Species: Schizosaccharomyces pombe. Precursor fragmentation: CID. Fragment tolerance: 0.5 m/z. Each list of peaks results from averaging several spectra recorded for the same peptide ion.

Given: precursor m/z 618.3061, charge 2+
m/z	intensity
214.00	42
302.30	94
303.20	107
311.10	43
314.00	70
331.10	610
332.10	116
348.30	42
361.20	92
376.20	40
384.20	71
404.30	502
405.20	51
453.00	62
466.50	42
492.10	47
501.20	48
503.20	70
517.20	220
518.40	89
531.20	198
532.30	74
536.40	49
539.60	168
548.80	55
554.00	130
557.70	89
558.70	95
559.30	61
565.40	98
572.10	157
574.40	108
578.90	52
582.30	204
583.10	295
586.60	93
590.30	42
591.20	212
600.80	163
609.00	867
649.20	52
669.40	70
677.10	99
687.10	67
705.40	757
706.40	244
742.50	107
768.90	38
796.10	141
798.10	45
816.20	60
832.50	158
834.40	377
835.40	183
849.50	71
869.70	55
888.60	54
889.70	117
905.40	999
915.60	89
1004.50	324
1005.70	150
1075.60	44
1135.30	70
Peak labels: y3+ +TQR at 404.30; y4+ +I at 517.20; y6+ +ST at 705.40; y7+ +E at 834.40; y8+ +A at 905.40; y9+ +V at 1004.50; y10+ +A at 1075.60; b3+ +C[Carbamidomethyl]AV at 331.10; b5+ +AE at 531.20; b8+ +STI at 832.50; b2-H2O+ at 214.00; b4-H2O+ at 384.20; a6+ at 590.30; y2+ or a3+ at 303.20; prec-H2O++ at 609.00; y3+ M+1 at 405.20; b5+ M+1 at 532.30; y6+ M+1 at 706.40; y7+ M+1 at 835.40
Possible peptides:
#1 C[Carbamidomethyl]AVAESTITQR: 99%
Modified residues: carbamidomethylation on C1 | Chemical formula: C49H86N16O19S | Share of listed intensity explained: 58% | Bonds covered: 7 of 10 | From protein: tRNA N6-adenosine threonylcarbamoyltransferase (pgp2, O94637) | Stretches of unproven order: S6-T7, T9-R11